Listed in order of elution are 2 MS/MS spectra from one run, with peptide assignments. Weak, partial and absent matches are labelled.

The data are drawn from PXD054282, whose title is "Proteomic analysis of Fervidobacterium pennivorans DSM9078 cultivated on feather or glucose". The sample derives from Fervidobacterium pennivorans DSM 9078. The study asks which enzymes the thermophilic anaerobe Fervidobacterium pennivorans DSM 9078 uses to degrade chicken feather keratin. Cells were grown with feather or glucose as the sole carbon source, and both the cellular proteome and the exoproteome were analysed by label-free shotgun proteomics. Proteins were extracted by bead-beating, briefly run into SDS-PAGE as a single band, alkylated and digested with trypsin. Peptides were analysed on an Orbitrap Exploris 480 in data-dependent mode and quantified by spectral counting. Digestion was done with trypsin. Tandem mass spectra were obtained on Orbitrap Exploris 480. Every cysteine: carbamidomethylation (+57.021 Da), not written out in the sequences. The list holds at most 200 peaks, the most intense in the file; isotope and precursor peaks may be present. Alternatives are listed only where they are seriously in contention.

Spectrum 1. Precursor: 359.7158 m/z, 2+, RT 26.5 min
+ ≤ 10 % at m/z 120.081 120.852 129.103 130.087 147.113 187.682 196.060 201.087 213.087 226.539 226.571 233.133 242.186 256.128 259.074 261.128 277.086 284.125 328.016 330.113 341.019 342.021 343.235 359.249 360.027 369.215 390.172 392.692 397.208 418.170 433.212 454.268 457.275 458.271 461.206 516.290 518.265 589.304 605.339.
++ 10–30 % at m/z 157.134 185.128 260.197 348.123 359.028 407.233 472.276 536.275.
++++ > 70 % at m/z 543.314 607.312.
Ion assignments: none
Likeliest peptide: no confident match
Precursor neutral mass: 717.417 Da

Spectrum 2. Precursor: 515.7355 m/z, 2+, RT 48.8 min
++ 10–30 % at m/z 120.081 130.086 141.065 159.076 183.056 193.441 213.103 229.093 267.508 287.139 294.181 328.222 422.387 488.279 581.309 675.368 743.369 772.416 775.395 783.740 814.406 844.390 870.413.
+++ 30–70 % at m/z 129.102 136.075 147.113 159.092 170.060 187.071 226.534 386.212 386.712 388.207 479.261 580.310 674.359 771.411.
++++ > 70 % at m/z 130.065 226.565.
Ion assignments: none
Likeliest peptide: unknown
Precursor neutral mass: 1029.456 Da